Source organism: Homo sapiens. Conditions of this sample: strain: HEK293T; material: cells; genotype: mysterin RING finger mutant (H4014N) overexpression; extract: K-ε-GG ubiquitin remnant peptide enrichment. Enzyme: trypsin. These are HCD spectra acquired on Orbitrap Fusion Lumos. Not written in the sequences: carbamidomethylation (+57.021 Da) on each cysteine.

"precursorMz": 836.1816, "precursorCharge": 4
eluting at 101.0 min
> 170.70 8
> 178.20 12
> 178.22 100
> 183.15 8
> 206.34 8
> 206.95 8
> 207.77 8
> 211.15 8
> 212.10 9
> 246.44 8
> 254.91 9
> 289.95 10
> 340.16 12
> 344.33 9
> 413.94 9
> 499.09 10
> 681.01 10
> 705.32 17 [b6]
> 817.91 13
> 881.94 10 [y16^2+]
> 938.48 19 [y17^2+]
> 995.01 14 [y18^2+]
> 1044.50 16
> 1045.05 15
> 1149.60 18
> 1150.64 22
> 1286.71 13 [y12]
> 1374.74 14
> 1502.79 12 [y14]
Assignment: QFIDSNPNQPLVILEMESGASAK(gg)ALNEALK, probability 0.40 or QFIDSNPNQPLVILEMESGASAKALNEALK(gg), probability 0.20 or another sequence or form, probability 0.40